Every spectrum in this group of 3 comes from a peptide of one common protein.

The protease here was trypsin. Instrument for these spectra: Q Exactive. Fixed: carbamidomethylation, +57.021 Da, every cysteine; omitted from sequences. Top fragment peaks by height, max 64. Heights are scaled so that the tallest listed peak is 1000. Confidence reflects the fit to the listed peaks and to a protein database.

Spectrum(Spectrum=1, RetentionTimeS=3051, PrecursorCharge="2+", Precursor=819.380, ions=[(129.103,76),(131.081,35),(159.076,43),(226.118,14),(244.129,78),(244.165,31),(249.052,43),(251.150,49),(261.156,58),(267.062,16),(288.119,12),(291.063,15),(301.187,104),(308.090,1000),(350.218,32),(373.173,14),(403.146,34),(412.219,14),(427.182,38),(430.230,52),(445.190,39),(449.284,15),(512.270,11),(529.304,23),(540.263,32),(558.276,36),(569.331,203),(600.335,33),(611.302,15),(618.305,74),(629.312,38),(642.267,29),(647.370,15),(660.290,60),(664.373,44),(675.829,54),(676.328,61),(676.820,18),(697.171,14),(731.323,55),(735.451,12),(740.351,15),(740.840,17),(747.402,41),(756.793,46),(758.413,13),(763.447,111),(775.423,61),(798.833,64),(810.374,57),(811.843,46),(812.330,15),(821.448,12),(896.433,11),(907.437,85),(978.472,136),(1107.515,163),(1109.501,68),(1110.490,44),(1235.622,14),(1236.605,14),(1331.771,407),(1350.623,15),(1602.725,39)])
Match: SAEDKEACFAVEGPK (confident)
Marked peaks: y2 = 244.165, y3 = 301.187, y4 = 430.230, y5 = 529.304, y6 = 600.335, y7 = 747.402, y8 = 907.437, y9 = 978.472, y10 = 1107.515, y11 = 1235.622, y11^2+ = 618.305, y12 = 1350.623, y12^2+ = 675.829, y13^2+ = 740.351, b2 = 159.076, b3 = 288.119, b4 = 403.146, b6 = 660.290, b7 = 731.323, y1-18 = 129.103, y4-18 = 412.219, y5-17 = 512.270, b6-18 = 642.267, a2 = 131.081, prec-18^2+ = 810.374, EDK internal = 373.173, y12^2+ M+1 = 676.328

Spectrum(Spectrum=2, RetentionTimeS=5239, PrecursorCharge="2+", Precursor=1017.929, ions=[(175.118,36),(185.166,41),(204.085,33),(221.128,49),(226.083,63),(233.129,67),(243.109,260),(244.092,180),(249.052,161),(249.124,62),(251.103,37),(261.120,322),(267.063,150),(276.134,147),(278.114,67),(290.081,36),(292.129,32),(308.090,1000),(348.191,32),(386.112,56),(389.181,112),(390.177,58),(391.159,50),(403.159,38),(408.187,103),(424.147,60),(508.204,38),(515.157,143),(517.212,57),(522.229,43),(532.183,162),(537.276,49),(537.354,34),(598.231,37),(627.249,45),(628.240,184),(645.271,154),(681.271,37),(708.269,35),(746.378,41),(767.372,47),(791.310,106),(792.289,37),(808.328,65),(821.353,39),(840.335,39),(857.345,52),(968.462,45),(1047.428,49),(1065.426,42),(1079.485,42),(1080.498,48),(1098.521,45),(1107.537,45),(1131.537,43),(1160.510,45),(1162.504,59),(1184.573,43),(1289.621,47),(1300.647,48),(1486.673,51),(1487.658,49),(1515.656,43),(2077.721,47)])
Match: QNCELYEQLGDYNFQN (confident)
Marked peaks: y2 = 261.120, y3 = 408.187, y4 = 522.229, y7 = 857.345, b2 = 243.109, b4 = 532.183, b5 = 645.271, b6 = 808.328, b8 = 1065.426, y2-17 = 244.092, y3-18 = 390.177, y3-17 = 391.159, y12-17 = 1486.673, b2-17 = 226.083, b3-17 = 386.112, b4-17 = 515.157, b5-18 = 627.249, b5-17 = 628.240, b6-17 = 791.310, b8-18 = 1047.428, b9-18 = 1160.510, NCEL internal = 517.212

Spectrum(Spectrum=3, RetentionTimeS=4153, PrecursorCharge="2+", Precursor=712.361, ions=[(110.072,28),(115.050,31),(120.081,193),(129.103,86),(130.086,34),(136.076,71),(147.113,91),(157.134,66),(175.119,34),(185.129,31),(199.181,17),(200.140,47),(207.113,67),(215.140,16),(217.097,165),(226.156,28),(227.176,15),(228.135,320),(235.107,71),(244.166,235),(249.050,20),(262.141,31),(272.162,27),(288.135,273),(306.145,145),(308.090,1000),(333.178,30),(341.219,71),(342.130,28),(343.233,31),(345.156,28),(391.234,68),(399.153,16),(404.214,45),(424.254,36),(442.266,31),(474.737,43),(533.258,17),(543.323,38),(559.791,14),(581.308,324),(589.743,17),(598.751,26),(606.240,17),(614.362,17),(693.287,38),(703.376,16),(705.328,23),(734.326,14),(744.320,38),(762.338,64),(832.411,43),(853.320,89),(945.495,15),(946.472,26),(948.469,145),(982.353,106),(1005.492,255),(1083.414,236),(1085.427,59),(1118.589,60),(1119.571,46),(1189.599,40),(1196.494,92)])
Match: FSALGPDETYVPK (confident)
Marked peaks: y1 = 147.113, y2 = 244.166, y3 = 343.233, y8 = 948.469, y8^2+ = 474.737, y9 = 1005.492, y10^2+ = 559.791, b2 = 235.107, b3 = 306.145, y1-18 = 129.103, y1-17 = 130.086, y2-18 = 226.156, b2-18 = 217.097, b3-18 = 288.135, a2 = 207.113, SAL internal = 272.162, PDE internal = 342.130, GPDE internal = 399.153, PDETY internal = 606.240, immonium F = 120.081, immonium Y = 136.076

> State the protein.
Albumin (ALB, P49065, Oryctolagus cuniculus).

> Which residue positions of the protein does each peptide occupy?
QNCELYEQLGDYNFQN (414-429), FSALGPDETYVPK (512-524), SAEDKEACFAVEGPK (584-598).

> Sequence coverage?
They cover 44 of 608 residues (7%).